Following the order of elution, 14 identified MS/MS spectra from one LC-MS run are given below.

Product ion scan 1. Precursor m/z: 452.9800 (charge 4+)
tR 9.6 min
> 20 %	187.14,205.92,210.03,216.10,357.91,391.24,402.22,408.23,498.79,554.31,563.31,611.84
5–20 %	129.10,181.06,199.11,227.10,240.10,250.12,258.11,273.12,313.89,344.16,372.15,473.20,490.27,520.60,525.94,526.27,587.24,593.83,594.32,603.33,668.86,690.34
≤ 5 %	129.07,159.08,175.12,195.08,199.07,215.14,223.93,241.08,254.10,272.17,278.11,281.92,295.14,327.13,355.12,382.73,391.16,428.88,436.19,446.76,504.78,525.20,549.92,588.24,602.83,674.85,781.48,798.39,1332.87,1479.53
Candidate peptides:
  SQQENPESQPQKRPR (99%)
What each peak is: 175.12 y1; 272.17 y2; 781.48 y6; 391.24 y6^2+; 498.79 y8^2+; 563.31 y9^2+; 611.84 y10^2+; 408.23 y10^3+; 668.86 y11^2+; 216.10 b2; 344.16 b3; 473.20 b4; 587.24 b5; 382.73 y6-NH3^2+; 446.76 y7-NH3^2+; 490.27 y8-NH3^2+; 554.31 y9-H2O^2+; 602.83 y10-H2O^2+; 603.33 y10-NH3^2+; 199.07 b2-NH3; 327.13 b3-NH3; 199.11 internal PE-CO; 227.10 internal PE; 240.10 internal QE-H2O; 258.11 internal QE; 372.15 internal QEN

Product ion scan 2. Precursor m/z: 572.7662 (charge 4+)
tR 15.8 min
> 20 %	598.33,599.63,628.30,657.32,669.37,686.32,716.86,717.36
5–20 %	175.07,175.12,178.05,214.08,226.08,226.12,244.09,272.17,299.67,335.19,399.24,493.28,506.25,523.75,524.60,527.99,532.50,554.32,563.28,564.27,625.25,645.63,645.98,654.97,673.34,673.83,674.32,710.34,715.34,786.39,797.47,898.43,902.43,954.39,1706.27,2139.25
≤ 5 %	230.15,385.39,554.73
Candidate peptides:
  GSSSSSPEHSASSDSTKAPQTPR (99%)
What each peak is: 175.12 y1; 272.17 y2; 598.33 y5; 299.67 y5^2+; 669.37 y6; 335.19 y6^2+; 797.47 y7; 399.24 y7^2+; 493.28 y9^2+; 673.34 y13^2+; 716.86 y14^2+; 898.43 y17^2+; 628.30 y18^3+; 657.32 y19^3+; 686.32 y20^3+; 715.34 y21^3+; 214.08 b3-H2O; 175.07 internal SS; 226.12 internal PQ; 230.15 internal TK; 673.83 y13^2+ isotope; 717.36 y14^2+ isotope

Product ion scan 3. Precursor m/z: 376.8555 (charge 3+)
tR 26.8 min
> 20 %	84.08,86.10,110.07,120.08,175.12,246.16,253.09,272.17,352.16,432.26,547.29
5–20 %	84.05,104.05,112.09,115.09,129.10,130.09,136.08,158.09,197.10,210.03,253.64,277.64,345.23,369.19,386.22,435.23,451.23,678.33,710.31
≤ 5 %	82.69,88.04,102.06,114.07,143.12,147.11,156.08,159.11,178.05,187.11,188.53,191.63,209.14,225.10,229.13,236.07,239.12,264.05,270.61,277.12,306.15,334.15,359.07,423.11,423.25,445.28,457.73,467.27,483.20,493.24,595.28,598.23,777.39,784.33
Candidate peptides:
  VDHVMDSVAR (99%)
What each peak is: 175.12 y1; 246.16 y2; 345.23 y3; 432.26 y4; 547.29 y5; 678.33 y6; 777.39 y7; 457.73 y8^2+; 352.16 b3; 451.23 b4; 784.33 b7; 158.09 y1-NH3; 229.13 y2-NH3; 334.15 b3-H2O; 187.11 a2; 88.04 Imm-D; 104.05 Imm-M; 110.07 Imm-H; 112.09 Imm-R-NH3

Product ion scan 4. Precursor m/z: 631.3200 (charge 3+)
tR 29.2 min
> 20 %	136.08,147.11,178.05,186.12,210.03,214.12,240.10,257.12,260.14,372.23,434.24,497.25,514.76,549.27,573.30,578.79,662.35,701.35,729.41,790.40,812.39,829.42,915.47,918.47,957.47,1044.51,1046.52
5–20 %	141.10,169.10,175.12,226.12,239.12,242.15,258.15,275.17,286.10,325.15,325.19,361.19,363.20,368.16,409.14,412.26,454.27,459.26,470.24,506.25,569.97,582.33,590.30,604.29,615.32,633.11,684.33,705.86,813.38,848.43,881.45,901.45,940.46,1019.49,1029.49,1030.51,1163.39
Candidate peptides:
  MKTPVQYSQQQNSPQK (99%)
What each peak is: 147.11 y1; 275.17 y2; 372.23 y3; 459.26 y4; 573.30 y5; 701.35 y6; 829.42 y7; 957.47 y8; 1044.51 y9; 604.29 y10^2+; 260.14 b2; 361.19 b3; 848.43 b7; 258.15 y2-NH3; 684.33 y6-NH3; 812.39 y7-NH3; 940.46 y8-NH3; 470.24 y8-H2O^2+; 325.19 internal PVQ; 136.08 Imm-Y

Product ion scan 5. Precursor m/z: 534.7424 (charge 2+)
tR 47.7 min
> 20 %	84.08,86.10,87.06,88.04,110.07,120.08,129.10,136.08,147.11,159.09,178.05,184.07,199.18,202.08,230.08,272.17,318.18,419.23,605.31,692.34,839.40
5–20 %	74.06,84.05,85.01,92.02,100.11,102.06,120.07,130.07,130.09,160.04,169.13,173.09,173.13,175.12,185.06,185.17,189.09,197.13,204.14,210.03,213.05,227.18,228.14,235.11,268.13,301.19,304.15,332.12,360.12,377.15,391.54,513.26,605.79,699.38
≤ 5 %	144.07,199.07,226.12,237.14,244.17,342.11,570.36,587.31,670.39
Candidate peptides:
  NDFSWTNGK (99%)
What each peak is: 147.11 y1; 204.14 y2; 318.18 y3; 419.23 y4; 605.31 y5; 692.34 y6; 839.40 y7; 230.08 b2; 377.15 b3; 129.10 y1-H2O; 130.09 y1-NH3; 213.05 b2-NH3; 360.12 b3-NH3; 87.06 a1; 202.08 a2; 235.11 internal FS; 74.06 Imm-T; 84.08 Imm-K-NH3; 88.04 Imm-D; 120.08 Imm-F; 159.09 Imm-W

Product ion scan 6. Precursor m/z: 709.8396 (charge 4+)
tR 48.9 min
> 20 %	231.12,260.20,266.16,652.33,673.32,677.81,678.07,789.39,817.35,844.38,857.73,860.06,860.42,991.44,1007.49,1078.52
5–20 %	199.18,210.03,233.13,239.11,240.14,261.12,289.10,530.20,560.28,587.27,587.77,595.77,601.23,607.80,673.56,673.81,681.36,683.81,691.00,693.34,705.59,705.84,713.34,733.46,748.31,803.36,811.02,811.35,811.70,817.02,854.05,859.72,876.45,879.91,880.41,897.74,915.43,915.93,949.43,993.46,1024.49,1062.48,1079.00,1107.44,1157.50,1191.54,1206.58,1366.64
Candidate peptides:
  KHTGEKPYLC[Carbamidomethyl]QQC[Carbamidomethyl]GAAFAHNYDLK (99%)
What each peak is: 260.20 y2; 652.33 y5; 789.39 y6; 860.42 y7; 1007.49 y8; 1078.52 y9; 1206.58 y11; 1366.64 y12; 683.81 y12^2+; 857.73 y22^3+; 677.81 y23^4+; 266.16 b2; 681.36 b6; 607.80 b10^2+; 844.38 b14^2+; 879.91 b15^2+; 915.43 b16^2+; 1024.49 b18^2+; 859.72 b22^3+; 803.36 y14-NH3^2+; 705.59 prec-NH3^4+; 233.13 internal PY-CO; 239.11 internal HT; 261.12 internal PY; 289.10 internal C[Carbamidomethyl]Q; 530.20 internal HNYD; 678.07 y23^4+ isotope; 705.84 prec-NH3^4+ isotope; 860.06 b22^3+ isotope; 880.41 b15^2+ isotope

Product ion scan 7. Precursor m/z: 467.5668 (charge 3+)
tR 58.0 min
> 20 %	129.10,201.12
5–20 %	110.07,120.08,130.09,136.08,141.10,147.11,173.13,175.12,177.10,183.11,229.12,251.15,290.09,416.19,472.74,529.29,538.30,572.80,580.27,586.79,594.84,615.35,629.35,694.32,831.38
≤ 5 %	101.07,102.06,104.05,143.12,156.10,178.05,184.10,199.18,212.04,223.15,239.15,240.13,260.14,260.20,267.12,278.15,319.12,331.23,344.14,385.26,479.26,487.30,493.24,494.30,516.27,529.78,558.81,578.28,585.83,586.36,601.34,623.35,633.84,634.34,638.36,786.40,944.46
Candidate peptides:
  DLDILHNSSQMK (99%)
What each peak is: 147.11 y1; 278.15 y2; 493.24 y4; 580.27 y5; 694.32 y6; 831.38 y7; 416.19 y7^2+; 944.46 y8; 472.74 y8^2+; 586.79 y10^2+; 229.12 b2; 344.14 b3; 129.10 y1-H2O; 130.09 y1-NH3; 578.28 y10-NH3^2+; 201.12 a2; 223.15 internal LH-CO; 251.15 internal LH; 479.26 internal DILH; 101.07 Imm-Q; 104.05 Imm-M; 110.07 Imm-H

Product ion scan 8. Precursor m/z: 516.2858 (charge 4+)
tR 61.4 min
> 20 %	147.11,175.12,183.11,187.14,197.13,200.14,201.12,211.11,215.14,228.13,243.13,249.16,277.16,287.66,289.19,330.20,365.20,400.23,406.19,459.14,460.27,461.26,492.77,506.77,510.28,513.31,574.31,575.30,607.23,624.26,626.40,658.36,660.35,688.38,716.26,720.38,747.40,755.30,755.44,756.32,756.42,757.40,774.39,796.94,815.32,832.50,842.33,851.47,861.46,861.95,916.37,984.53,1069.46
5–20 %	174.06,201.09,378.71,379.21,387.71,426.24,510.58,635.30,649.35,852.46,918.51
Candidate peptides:
  VQLEVGRPQAPLNSFHAAK (99%)
What each peak is: 147.11 y1; 289.19 y3; 426.24 y4; 660.35 y6; 774.39 y7; 984.53 y9; 492.77 y9^2+; 747.40 y14^2+; 796.94 y15^2+; 861.46 y16^2+; 228.13 b2; 201.12 y2-NH3; 211.11 b2-NH3; 200.14 a2; 861.95 y16^2+ isotope

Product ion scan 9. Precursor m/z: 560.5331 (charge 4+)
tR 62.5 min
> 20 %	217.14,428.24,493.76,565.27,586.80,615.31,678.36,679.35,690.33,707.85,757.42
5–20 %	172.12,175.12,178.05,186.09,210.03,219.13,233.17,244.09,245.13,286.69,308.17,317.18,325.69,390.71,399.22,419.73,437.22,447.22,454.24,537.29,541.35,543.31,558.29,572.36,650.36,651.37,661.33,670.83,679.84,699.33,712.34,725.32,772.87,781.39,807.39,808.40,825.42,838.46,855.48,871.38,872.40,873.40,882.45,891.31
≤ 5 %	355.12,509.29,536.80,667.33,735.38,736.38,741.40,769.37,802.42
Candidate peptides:
  GLHEQIFGQGGEMPGEAAVRR (99%)
What each peak is: 175.12 y1; 572.36 y5; 286.69 y5^2+; 855.48 y8; 428.24 y8^2+; 493.76 y9^2+; 558.29 y10^2+; 586.80 y11^2+; 615.31 y12^2+; 707.85 y14^2+; 781.39 y15^2+; 308.17 b3; 437.22 b4; 565.27 b5; 678.36 b6; 825.42 b7; 882.45 b8; 741.40 y7-NH3; 838.46 y8-NH3; 419.73 y8-NH3^2+; 670.83 y13-NH3^2+; 699.33 y14-NH3^2+; 772.87 y15-NH3^2+; 661.33 b6-NH3; 808.40 b7-NH3; 650.36 a6; 186.09 internal GQ; 244.09 internal GGE

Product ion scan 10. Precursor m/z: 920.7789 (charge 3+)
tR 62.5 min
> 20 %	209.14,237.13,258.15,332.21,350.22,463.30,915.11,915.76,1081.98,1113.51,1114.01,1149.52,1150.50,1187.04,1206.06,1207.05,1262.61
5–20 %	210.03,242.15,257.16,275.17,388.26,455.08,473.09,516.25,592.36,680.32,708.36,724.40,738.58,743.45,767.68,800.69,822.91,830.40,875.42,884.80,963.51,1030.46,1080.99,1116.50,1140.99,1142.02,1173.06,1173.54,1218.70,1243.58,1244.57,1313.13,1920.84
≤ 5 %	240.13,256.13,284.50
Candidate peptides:
  HVLIHTGERPFQC[Carbamidomethyl]SQC[Carbamidomethyl]SMGFIQK (90%)
What each peak is: 275.17 y2; 388.26 y3; 592.36 y5; 1030.46 y17^2+; 1080.99 y18^2+; 1149.52 y19^2+; 1206.06 y20^2+; 1262.61 y21^2+; 237.13 b2; 350.22 b3; 463.30 b4; 1113.51 b19^2+; 1187.04 b20^2+; 1243.58 b21^2+; 257.16 y2-H2O; 258.15 y2-NH3; 1140.99 y19-NH3^2+; 332.21 b3-H2O; 822.91 b14-H2O^2+; 209.14 a2; 915.11 prec-NH3^3+; 242.15 internal IQ; 1114.01 b19^2+ isotope

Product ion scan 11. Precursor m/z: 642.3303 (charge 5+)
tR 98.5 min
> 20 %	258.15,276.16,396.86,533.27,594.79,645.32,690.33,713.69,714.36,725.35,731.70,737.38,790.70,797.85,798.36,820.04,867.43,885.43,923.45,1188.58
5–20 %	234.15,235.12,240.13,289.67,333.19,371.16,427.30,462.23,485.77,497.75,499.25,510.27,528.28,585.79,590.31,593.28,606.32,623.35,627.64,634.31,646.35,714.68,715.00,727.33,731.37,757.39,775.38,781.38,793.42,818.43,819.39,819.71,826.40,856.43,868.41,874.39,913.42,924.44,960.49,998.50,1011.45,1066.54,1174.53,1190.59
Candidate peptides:
  EKAQALEDLAGFKELFQTPGTDKPTTDEK (90%)
What each peak is: 276.16 y2; 593.28 y5; 690.33 y6; 818.43 y7; 1188.58 y11; 594.79 y11^2+; 396.86 y11^3+; 645.32 y12^2+; 713.69 y19^3+; 737.38 y20^3+; 856.43 y23^3+; 960.49 y26^3+; 258.15 b2; 528.28 b5; 885.43 b8; 585.79 y11-H2O^2+; 240.13 b2-H2O; 510.27 b5-H2O; 623.35 b6-H2O; 867.43 b8-H2O; 868.41 b8-NH3; 757.39 b14-NH3^2+; 333.19 internal GFK; 371.16 internal PGTD; 499.25 internal PGTDK

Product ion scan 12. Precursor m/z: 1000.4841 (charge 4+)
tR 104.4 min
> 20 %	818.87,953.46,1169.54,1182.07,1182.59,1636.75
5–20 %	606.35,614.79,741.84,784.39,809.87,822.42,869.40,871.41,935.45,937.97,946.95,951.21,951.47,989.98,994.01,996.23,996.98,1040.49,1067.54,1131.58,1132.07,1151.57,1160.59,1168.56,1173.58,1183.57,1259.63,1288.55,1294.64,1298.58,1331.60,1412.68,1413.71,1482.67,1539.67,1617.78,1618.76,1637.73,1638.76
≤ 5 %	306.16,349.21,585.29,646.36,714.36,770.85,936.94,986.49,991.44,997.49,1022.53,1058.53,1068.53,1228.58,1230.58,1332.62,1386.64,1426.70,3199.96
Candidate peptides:
  TPKEEAQSLEDLAGFKELFQTPGPSEESMTDEKTTK (99%)
What each peak is: 349.21 y3; 606.35 y5; 822.42 y7; 953.46 y8; 1040.49 y9; 1169.54 y10; 1298.58 y11; 1482.67 y13; 741.84 y13^2+; 1539.67 y14; 1636.75 y15; 818.87 y15^2+; 869.40 y16^2+; 585.29 b5; 784.39 b7; 871.41 b8; 1228.58 b11; 614.79 b11^2+; 1412.68 b13; 994.01 b18^2+; 1067.54 b19^2+; 1131.58 b20^2+; 935.45 y8-H2O; 1618.76 y15-H2O; 809.87 y15-H2O^2+; 1183.57 y21-NH3^2+; 1058.53 b19-H2O^2+; 1173.58 b21-NH3^2+; 996.23 prec-NH3^4+; 1132.07 b20^2+ isotope

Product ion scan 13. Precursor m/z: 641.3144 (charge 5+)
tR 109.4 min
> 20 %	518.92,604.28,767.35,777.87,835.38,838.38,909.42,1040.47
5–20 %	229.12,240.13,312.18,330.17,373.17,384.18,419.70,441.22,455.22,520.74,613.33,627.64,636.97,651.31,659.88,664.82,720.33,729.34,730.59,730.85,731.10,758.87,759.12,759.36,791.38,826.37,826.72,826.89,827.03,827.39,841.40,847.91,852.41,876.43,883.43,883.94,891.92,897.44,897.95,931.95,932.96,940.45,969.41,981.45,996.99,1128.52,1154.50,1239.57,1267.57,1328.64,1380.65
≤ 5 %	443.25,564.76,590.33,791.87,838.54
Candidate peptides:
  GLLSELLHNC[Carbamidomethyl]DGQLKGEVAQMAAYYEHR (90%)
What each peak is: 312.18 y2; 441.22 y3; 604.28 y4; 767.35 y5; 384.18 y5^2+; 838.38 y6; 419.70 y6^2+; 909.42 y7; 455.22 y7^2+; 1040.47 y8; 520.74 y8^2+; 1239.57 y10; 826.89 y14^2+; 883.43 y15^2+; 826.37 y21^3+; 932.96 b17^2+; 229.12 internal EV; 330.17 internal LSE; 443.25 internal LLSE; 827.39 y14^2+ isotope

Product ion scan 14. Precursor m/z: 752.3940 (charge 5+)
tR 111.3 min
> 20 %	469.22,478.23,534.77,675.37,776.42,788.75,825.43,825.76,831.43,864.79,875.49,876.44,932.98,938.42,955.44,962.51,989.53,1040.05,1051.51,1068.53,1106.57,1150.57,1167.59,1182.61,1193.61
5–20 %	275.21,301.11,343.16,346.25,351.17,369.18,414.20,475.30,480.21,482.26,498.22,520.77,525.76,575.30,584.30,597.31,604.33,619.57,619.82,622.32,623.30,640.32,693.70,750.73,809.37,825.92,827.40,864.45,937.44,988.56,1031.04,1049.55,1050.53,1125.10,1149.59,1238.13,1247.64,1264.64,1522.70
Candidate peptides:
  QLNHFWEIVVQDGITLITKEEASGSSVTAEEAKK (99%)
What each peak is: 275.21 y2; 346.25 y3; 475.30 y4; 604.33 y5; 675.37 y6; 776.42 y7; 875.49 y8; 962.51 y9; 1049.55 y10; 1106.57 y11; 1193.61 y12; 597.31 y12^2+; 1264.64 y13; 825.92 y16^2+; 876.44 y17^2+; 932.98 y18^2+; 622.32 y18^3+; 989.53 y19^2+; 1040.05 y20^2+; 693.70 y20^3+; 1125.10 y22^2+; 1182.61 y23^2+; 788.75 y23^3+; 831.43 y24^3+; 864.45 y25^3+; 640.32 b5; 955.44 b7; 478.23 b7^2+; 1068.53 b8; 534.77 b8^2+; 1167.59 b9; 584.30 b9^2+; 1031.04 y20-H2O^2+; 1238.13 y24-NH3^2+; 623.30 b5-NH3; 809.37 b6-NH3; 937.44 b7-H2O; 938.42 b7-NH3; 469.22 b7-H2O^2+; 1050.53 b8-H2O; 1051.51 b8-NH3; 525.76 b8-H2O^2+; 1149.59 b9-H2O; 1150.57 b9-NH3; 575.30 b9-H2O^2+; 301.11 internal QDG; 343.16 internal VQD; 414.20 internal QDGI; 864.79 y25^3+ isotope

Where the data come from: The biological material was derived from Homo sapiens. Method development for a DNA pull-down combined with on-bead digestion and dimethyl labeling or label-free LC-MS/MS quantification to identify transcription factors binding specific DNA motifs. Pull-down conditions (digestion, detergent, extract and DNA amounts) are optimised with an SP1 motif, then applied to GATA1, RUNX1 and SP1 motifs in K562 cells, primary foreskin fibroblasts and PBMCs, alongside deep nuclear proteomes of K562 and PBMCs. Enzymatic digestion was performed using trypsin. Which fragmentation method? HCD.